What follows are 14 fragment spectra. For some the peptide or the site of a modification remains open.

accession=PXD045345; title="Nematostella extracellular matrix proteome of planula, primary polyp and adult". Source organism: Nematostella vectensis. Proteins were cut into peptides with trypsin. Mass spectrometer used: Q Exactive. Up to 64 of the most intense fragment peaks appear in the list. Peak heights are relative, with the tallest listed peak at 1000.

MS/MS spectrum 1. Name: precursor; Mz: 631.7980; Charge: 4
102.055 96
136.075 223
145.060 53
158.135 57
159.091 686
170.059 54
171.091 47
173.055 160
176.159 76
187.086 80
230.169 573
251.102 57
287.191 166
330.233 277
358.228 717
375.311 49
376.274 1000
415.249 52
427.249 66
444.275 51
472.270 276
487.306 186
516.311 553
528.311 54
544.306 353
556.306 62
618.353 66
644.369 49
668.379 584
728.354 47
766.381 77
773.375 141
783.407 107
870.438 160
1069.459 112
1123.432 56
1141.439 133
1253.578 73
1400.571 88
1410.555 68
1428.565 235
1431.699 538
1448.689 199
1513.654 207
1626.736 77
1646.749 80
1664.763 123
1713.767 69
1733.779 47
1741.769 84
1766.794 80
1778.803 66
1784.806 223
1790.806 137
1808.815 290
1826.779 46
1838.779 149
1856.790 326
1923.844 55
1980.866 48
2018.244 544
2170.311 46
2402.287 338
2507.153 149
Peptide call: (tmt)-GAWGDGSSEWQLLSDYEK(tmt) with a calcium ion in place of two protons (+37.947 Da); the site is not settled 0.90
Fragment ions: 102.055 (E immonium) | 136.075 (Y immonium) | 145.060 (int(GS)) | 159.091 (W immonium) | 173.055 (int(GD)) | 230.169 (whole tag) | 287.191 (b1) | 330.233 (a2) | 358.228 (b2) | 376.274 (y1) | 487.306 (y2-H2O) | 516.311 (a3) | 544.306 (b3) | 668.379 (y3) | 766.381 (y4-NH3) | 773.375 (b6) | 783.407 (y4) | 870.438 (y5) | 1400.571 (a11) | 1410.555 (b11-H2O) | 1428.565 (b11) | 1646.749 (y11-H2O) | 1664.763 (y11) | 1713.767 (a14) | 1733.779 (y12-H2O) | 1741.769 (b14) | 1790.806 (y13-H2O) | 1808.815 (y13) | 1838.779 (b15-H2O) | 1856.790 (b15) | 1923.844 (y14) | 1980.866 (y15)

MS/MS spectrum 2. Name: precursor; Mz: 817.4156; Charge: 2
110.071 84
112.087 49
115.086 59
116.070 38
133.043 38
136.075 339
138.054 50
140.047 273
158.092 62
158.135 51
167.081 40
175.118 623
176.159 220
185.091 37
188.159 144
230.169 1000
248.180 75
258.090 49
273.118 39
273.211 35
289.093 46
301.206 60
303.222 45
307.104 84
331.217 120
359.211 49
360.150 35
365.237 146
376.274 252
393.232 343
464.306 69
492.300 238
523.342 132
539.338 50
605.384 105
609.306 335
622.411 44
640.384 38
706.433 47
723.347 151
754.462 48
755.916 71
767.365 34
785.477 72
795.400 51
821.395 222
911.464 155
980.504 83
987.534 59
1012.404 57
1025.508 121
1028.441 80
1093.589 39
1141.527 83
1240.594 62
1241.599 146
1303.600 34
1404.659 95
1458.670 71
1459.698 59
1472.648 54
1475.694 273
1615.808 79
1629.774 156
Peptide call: (tmt)-YVITC(cam)GGLYSDR as its M+1 isotope 0.99
Calculated mass: 1631.8180 Da | Share of listed intensity explained: 46% | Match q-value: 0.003
Fragment ions: 112.087 (R-NH3 immonium) | 133.043 (C(cam) immonium) | 136.075 (Y immonium) | 158.092 (y1-NH3) | 175.118 (y1) | 230.169 (whole tag) | 273.118 (y2-NH3) | 360.150 (y3-NH3) | 365.237 (a1) | 393.232 (b1) | 464.306 (a2) | 492.300 (b2) | 605.384 (b3) | 706.433 (b4) | 767.365 (y7) | 980.504 (b7) | 1028.441 (y9) | 1093.589 (b8) | 1141.527 (y10) | 1240.594 (y11) | 1241.599 (y11 13C)

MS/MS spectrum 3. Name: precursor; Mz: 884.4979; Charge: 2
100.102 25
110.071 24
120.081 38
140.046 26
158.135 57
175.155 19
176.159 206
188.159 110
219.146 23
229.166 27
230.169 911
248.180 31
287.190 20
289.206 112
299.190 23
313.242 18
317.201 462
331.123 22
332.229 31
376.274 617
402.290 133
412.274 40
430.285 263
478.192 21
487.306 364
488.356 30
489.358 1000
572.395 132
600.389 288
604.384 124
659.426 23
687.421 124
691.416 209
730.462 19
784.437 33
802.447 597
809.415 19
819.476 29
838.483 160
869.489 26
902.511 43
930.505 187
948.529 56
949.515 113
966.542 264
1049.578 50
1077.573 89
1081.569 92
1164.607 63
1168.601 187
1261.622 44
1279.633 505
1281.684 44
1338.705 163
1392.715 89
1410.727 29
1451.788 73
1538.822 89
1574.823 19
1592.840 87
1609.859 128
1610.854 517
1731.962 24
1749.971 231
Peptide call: (tmt)-SLGLSDQFSDIK(tmt) 0.99
Calculated mass: 1766.9820 Da | Share of listed intensity explained: 80% | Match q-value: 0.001
Fragment ions: 120.081 (F immonium) | 230.169 (whole tag) | 289.206 (a1) | 317.201 (b1) | 331.123 (int(SDQ)) | 376.274 (y1) | 402.290 (a2) | 412.274 (b2-H2O) | 430.285 (b2) | 478.192 (int(SDQF)) | 487.306 (b3) | 489.358 (y2) | 572.395 (a4) | 600.389 (b4) | 604.384 (y3) | 659.426 (a5) | 687.421 (b5) | 691.416 (y4) | 784.437 (b6-H2O) | 802.447 (b6) | 838.483 (y5) | 902.511 (a7) | 930.505 (b7) | 948.529 (y6-H2O) | 949.515 (y6-NH3) | 966.542 (y6) | 1049.578 (a8) | 1077.573 (b8) | 1081.569 (y7) | 1164.607 (b9) | 1168.601 (y8) | 1261.622 (b10-H2O) | 1279.633 (b10) | 1281.684 (y9) | 1338.705 (y10) | 1392.715 (b11) | 1451.788 (y11)

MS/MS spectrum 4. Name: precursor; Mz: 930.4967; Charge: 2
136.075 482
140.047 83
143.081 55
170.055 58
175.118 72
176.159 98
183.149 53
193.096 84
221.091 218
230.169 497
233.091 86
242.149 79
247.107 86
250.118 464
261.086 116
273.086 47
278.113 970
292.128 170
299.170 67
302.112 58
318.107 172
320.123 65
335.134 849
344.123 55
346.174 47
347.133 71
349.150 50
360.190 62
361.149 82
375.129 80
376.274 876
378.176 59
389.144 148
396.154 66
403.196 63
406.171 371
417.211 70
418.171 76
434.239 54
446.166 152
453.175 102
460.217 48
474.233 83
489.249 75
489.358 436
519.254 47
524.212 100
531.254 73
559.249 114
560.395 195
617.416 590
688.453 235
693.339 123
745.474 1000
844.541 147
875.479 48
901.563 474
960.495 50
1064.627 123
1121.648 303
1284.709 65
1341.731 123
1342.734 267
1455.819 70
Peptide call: NYGALGYGYGVGAGALK(tmt) 0.99
Calculated mass: 1858.9780 Da | Share of listed intensity explained: 78% | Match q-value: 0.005
Fragment ions: 136.075 (Y immonium) | 193.096 (int(YG-CO)) | 221.091 (int(YG)) | 230.169 (whole tag) | 242.149 (int(GAL)) | 250.118 (a2) | 261.086 (b2-NH3) | 278.113 (b2) | 292.128 (int(YGA)) | 299.170 (int(GALG)) | 318.107 (b3-NH3) | 335.134 (b3) | 376.274 (y1) | 378.176 (a4) | 389.144 (b4-NH3) | 406.171 (b4) | 489.358 (y2) | 519.254 (b5) | 559.249 (b6-NH3) | 560.395 (y3) | 617.416 (y4) | 688.453 (y5) | 745.474 (y6) | 844.541 (y7) | 901.563 (y8) | 1064.627 (y9) | 1121.648 (y10) | 1284.709 (y11) | 1341.731 (y12)

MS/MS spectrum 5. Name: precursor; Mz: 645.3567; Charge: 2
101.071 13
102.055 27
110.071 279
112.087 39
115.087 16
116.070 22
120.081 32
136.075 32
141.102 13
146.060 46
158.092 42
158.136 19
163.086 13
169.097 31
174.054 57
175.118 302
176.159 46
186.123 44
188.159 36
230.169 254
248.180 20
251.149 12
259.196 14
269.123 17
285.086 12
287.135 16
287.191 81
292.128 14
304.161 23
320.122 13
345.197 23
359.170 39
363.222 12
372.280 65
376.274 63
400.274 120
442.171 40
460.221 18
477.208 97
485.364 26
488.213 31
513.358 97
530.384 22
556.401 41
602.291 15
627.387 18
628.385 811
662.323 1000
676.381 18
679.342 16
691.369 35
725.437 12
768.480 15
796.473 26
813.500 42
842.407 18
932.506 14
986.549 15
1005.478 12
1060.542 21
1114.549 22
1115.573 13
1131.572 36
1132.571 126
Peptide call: (tmt)-GLLDPAW(kyn)ER 0.90
Calculated mass: 1288.6978 Da | Share of listed intensity explained: 71% | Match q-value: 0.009
Fragment ions: 102.055 (E immonium) | 112.087 (R-NH3 immonium) | 141.102 (int(PA-CO)) | 158.092 (y1-NH3) | 169.097 (int(PA)) | 175.118 (y1) | 230.169 (whole tag) | 259.196 (a1) | 287.135 (y2-NH3) | 287.191 (b1) | 292.128 (int(W(kyn)E-CO)) | 304.161 (y2) | 320.122 (int(W(kyn)E)) | 359.170 (int(PAW(kyn))) | 372.280 (a2) | 400.274 (b2) | 477.208 (y3-NH3) | 485.364 (a3) | 488.213 (int(PAW(kyn)E)) | 513.358 (b3) | 628.385 (b4) | 662.323 (y5) | 725.437 (b5) | 768.480 (a6) | 796.473 (b6) | 986.549 (b7)

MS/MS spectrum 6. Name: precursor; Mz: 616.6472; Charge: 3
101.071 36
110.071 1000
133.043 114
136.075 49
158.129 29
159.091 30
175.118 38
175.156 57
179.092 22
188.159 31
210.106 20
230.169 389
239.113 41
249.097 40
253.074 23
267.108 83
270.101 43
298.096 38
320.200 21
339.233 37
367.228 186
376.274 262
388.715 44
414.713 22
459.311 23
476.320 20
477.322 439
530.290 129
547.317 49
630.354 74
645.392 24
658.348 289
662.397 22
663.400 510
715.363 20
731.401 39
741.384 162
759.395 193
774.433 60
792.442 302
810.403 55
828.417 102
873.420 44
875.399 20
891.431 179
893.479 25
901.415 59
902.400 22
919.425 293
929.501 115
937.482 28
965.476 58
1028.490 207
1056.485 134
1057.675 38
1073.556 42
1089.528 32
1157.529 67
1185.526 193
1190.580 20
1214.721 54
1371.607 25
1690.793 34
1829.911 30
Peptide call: (tmt)-HYQTC(cam)HEWTK(tmt) 0.99
Calculated mass: 1846.9190 Da | Share of listed intensity explained: 86% | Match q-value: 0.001
Fragment ions: 101.071 (Q immonium) | 110.071 (H immonium) | 133.043 (C(cam) immonium) | 136.075 (Y immonium) | 159.091 (W immonium) | 230.169 (whole tag) | 239.113 (int(HE-CO)) | 249.097 (int(HE-H2O)) | 267.108 (int(HE)) | 270.101 (int(C(cam)H-CO)) | 298.096 (int(C(cam)H)) | 339.233 (a1) | 367.228 (b1) | 376.274 (y1) | 459.311 (y2-H2O) | 477.322 (y2) | 530.290 (b2) | 630.354 (a3) | 645.392 (y3-H2O) | 658.348 (b3) | 663.400 (y3) | 731.401 (a4) | 741.384 (b4-H2O) | 759.395 (b4) | 774.433 (y4-H2O) | 792.442 (y4) | 891.431 (a5) | 901.415 (b5-H2O) | 902.400 (b5-NH3) | 919.425 (b5) | 929.501 (y5) | 1028.490 (a6) | 1056.485 (b6) | 1089.528 (y6) | 1157.529 (a7) | 1185.526 (b7) | 1190.580 (y7) | 1371.607 (b8)

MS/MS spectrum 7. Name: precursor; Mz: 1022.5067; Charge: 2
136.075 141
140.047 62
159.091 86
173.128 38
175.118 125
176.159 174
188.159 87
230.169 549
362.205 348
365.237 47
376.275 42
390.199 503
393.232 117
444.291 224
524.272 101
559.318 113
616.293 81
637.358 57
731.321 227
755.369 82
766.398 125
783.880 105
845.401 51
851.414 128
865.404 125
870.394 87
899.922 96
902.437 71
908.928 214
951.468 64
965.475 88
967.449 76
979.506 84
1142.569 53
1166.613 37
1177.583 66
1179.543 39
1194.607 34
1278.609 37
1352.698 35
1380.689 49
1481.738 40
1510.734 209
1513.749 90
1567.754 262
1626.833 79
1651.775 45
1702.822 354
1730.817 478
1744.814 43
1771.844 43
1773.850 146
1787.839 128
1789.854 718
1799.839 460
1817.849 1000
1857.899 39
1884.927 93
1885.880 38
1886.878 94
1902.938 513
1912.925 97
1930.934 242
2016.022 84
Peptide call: (tmt)-YMLEVNYPMDN(deam)GIVR 0.90
Calculated mass: 2043.0008 Da | Share of listed intensity explained: 19% | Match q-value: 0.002
Fragment ions: 136.075 (Y immonium) | 175.118 (y1) | 230.169 (whole tag) | 365.237 (a1) | 393.232 (b1) | 444.291 (y4) | 524.272 (b2) | 559.318 (y5) | 637.358 (b3) | 766.398 (b4) | 902.437 (y8) | 979.506 (b6) | 1142.569 (b7) | 1179.543 (y10) | 1278.609 (y11) | 1651.775 (y14)

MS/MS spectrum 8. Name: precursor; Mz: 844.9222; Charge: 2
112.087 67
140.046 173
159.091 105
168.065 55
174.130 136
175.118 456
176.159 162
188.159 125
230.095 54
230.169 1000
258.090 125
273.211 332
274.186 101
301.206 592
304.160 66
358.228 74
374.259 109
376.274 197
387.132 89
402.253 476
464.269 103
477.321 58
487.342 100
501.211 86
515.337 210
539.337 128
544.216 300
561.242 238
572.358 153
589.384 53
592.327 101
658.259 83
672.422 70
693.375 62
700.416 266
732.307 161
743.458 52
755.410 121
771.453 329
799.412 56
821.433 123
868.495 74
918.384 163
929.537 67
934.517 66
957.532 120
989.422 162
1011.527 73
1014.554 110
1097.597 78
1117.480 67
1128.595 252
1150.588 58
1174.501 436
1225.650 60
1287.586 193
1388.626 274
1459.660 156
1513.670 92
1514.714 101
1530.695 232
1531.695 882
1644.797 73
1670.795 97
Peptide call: (tmt)-ATIGQAWGNPC(cam)ER 0.99
Calculated mass: 1687.8303 Da | Share of listed intensity explained: 66% | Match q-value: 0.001
Fragment ions: 112.087 (R-NH3 immonium) | 159.091 (W immonium) | 175.118 (y1) | 230.095 (int(PC(cam)-CO)) | 230.169 (whole tag) | 258.090 (int(PC(cam))) | 273.211 (a1) | 301.206 (b1) | 304.160 (y2) | 374.259 (a2) | 387.132 (int(PC(cam)E)) | 402.253 (b2) | 487.342 (a3) | 515.337 (b3) | 544.216 (y4-NH3) | 561.242 (y4) | 572.358 (b4) | 658.259 (y5-NH3) | 672.422 (a5) | 700.416 (b5) | 732.307 (y6) | 743.458 (a6) | 771.453 (b6) | 918.384 (y7) | 929.537 (a7) | 957.532 (b7) | 989.422 (y8) | 1014.554 (b8) | 1117.480 (y9) | 1128.595 (b9) | 1174.501 (y10) | 1225.650 (b10) | 1287.586 (y11) | 1388.626 (y12) | 1514.714 (b12)

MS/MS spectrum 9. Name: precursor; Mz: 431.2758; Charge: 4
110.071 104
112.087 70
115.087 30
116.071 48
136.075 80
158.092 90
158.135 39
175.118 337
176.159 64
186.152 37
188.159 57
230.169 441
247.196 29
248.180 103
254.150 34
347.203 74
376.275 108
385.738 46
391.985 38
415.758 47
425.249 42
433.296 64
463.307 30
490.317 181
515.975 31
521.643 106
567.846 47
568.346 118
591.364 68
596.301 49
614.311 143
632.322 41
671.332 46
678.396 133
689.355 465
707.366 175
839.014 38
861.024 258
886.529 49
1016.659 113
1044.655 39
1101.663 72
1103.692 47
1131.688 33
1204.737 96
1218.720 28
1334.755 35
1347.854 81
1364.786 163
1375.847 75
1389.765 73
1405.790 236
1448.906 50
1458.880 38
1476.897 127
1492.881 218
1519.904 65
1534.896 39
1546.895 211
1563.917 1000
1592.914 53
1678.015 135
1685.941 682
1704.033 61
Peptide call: (tmt)-QTARK(tmt)STGGK(tmt) as its M+1 isotope 0.65; alternatively (tmt)-Q(deam)TARK(tmt)STGGK(tmt) 0.05
The 1 Da shift has two readings: isotope or deamidation.
Fragment ions for the leading candidate: 112.087 (R-NH3 immonium) | 230.169 (whole tag) | 376.275 (y1) | 433.296 (y2) | 490.317 (y3) | 591.364 (y4) | 678.396 (y5)

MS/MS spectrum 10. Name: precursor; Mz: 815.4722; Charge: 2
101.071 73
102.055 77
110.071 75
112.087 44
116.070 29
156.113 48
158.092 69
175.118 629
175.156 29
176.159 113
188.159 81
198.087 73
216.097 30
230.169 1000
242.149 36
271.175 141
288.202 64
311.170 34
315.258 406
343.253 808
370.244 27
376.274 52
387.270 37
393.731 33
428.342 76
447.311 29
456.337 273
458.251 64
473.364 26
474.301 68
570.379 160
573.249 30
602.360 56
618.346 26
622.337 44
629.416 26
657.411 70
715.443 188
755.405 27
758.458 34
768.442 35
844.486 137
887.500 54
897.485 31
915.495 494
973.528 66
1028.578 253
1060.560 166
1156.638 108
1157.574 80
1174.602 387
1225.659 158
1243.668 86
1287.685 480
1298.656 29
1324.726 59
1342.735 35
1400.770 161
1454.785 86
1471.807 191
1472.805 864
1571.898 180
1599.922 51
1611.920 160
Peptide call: (tmt)-LINSEEIQSVIR 0.99
Calculated mass: 1628.9300 Da | Share of listed intensity explained: 74% | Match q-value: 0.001
Fragment ions: 101.071 (Q immonium) | 102.055 (E immonium) | 112.087 (R-NH3 immonium) | 158.092 (y1-NH3) | 175.118 (y1) | 198.087 (int(QS-H2O)) | 216.097 (int(QS)) | 230.169 (whole tag) | 242.149 (int(IQ)) | 271.175 (y2-NH3) | 288.202 (y2) | 315.258 (a1) | 343.253 (b1) | 370.244 (y3-NH3) | 387.270 (y3) | 428.342 (a2) | 456.337 (b2) | 474.301 (y4) | 570.379 (b3) | 602.360 (y5) | 629.416 (a4) | 657.411 (b4) | 715.443 (y6) | 768.442 (b5-H2O) | 844.486 (y7) | 887.500 (a6) | 897.485 (b6-H2O) | 915.495 (b6) | 973.528 (y8) | 1028.578 (b7) | 1060.560 (y9) | 1156.638 (b8) | 1157.574 (y10-NH3) | 1174.602 (y10) | 1225.659 (b9-H2O) | 1243.668 (b9) | 1287.685 (y11) | 1324.726 (b10-H2O) | 1342.735 (b10)

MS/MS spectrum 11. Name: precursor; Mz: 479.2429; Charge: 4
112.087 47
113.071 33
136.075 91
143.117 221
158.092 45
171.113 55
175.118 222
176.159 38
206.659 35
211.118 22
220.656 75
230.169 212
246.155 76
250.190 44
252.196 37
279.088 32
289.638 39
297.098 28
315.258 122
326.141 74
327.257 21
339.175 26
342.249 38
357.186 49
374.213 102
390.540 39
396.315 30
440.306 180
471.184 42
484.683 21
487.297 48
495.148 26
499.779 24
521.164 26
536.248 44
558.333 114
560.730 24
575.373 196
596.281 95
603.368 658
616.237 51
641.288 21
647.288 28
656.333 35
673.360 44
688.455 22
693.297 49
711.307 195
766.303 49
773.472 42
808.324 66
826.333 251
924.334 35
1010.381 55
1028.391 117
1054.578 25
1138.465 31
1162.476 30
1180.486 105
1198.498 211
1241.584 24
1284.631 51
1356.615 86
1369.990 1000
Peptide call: (tmt)-LPYIGLSDDDALQAR plus a calcium ion in place of two protons (+37.947 Da), site not determined 0.90
Fragment ions: 112.087 (R-NH3 immonium) | 136.075 (Y immonium) | 143.117 (int(IG-CO)) | 158.092 (y1-NH3) | 171.113 (int(IG)) | 175.118 (y1) | 230.169 (whole tag) | 246.155 (y2) | 315.258 (a1) | 357.186 (y3-NH3) | 374.213 (y3) | 440.306 (b2) | 471.184 (y8 2+) | 487.297 (y4) | 558.333 (y5) | 575.373 (a3) | 603.368 (b3) | 647.288 (y12-H2O 2+) | 656.333 (y6-NH3) | 673.360 (y6) | 773.472 (b5) | 808.324 (y7-H2O) | 826.333 (y7) | 924.334 (y8-NH3) | 1010.381 (y9-H2O) | 1028.391 (y9) | 1180.486 (y11-H2O) | 1198.498 (y11) | 1241.584 (b9) | 1356.615 (b10)

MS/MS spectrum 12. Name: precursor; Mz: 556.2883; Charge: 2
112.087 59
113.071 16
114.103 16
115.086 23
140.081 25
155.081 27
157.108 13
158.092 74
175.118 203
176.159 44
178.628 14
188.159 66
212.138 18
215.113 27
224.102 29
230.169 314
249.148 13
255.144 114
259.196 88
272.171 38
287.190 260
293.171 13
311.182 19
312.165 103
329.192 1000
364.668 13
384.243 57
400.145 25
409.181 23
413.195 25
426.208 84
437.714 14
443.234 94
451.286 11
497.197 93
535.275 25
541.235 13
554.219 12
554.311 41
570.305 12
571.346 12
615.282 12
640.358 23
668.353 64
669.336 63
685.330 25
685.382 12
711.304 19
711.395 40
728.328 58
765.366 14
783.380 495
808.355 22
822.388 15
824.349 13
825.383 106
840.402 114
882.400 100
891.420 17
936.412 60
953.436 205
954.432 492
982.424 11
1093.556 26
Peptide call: (tmt)-GPP(ox)GNDGPR 0.75
Fragment ions: 112.087 (R-NH3 immonium) | 155.081 (int(GP)) | 157.108 (y1-H2O) | 158.092 (y1-NH3) | 175.118 (y1) | 230.169 (whole tag) | 255.144 (y2-NH3) | 259.196 (a1) | 272.171 (y2) | 287.190 (b1) | 311.182 (y3-H2O) | 312.165 (y3-NH3) | 329.192 (y3) | 364.668 (y7 2+) | 384.243 (b2) | 400.145 (int(P(ox)GND)) | 413.195 (y8 2+) | 426.208 (y4-H2O) | 497.197 (int(PP(ox)GND)) | 541.235 (y5-NH3) | 554.219 (int(PP(ox)GNDG)) | 554.311 (b4) | 615.282 (y6) | 640.358 (a5) | 668.353 (b5) | 711.304 (y7-NH3) | 728.328 (y7) | 765.366 (b6-H2O) | 783.380 (b6) | 808.355 (y8-NH3) | 822.388 (b7-H2O) | 825.383 (y8) | 840.402 (b7)

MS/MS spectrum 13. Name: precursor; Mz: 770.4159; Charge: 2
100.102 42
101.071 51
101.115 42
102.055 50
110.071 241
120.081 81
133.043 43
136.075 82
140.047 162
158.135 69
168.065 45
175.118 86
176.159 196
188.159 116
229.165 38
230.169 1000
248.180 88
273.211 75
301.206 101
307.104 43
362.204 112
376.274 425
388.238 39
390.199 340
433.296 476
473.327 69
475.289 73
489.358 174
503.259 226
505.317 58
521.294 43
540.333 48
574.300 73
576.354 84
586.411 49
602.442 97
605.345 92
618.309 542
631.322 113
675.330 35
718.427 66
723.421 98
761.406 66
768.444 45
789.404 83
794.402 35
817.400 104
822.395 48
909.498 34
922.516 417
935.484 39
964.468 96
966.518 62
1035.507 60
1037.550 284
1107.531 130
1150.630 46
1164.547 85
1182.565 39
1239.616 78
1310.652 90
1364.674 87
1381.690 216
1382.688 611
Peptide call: (tmt)-C(cam)IN(deam)GFLGDGK(tmt) 0.99
Calculated mass: 1538.8169 Da | Share of listed intensity explained: 51% | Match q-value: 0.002
Fragment ions: 120.081 (F immonium) | 133.043 (C(cam) immonium) | 230.169 (whole tag) | 362.204 (a1) | 376.274 (y1) | 390.199 (b1) | 433.296 (y2) | 475.289 (a2) | 605.345 (y4) | 618.309 (b3) | 675.330 (b4) | 718.427 (y5) | 761.406 (precursor-H2O 2+) | 794.402 (a5) | 822.395 (b5) | 922.516 (y7) | 935.484 (b6) | 1037.550 (y8) | 1107.531 (b8) | 1150.630 (y9) | 1164.547 (b9)

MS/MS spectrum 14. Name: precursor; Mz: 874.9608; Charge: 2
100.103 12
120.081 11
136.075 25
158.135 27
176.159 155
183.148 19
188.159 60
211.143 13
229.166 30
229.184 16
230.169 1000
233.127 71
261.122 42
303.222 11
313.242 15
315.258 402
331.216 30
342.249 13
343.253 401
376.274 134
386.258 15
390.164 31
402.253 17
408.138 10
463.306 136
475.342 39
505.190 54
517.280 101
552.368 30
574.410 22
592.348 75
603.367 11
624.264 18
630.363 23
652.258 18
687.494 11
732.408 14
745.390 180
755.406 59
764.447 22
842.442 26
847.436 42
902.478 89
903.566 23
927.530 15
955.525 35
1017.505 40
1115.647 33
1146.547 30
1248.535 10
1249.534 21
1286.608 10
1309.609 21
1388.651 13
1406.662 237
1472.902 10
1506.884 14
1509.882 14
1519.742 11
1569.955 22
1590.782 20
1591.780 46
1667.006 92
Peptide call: (tmt)-IPYEN(deam)FYESK(tmt) 0.99
Calculated mass: 1747.9074 Da | Share of listed intensity explained: 70% | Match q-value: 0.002
Fragment ions: 120.081 (F immonium) | 136.075 (Y immonium) | 230.169 (whole tag) | 233.127 (int(PY-CO)) | 261.122 (int(PY)) | 315.258 (a1) | 343.253 (b1) | 376.274 (y1) | 390.164 (int(PYE)) | 408.138 (int(YEN(deam))) | 463.306 (y2) | 505.190 (int(PYEN(deam))) | 592.348 (y3) | 603.367 (b3) | 652.258 (int(PYEN(deam)F)) | 732.408 (b4) | 755.406 (y4) | 847.436 (b5) | 902.478 (y5) | 1017.505 (y6) | 1146.547 (y7) | 1286.608 (b8) | 1309.609 (y8) | 1388.651 (y9-H2O) | 1406.662 (y9)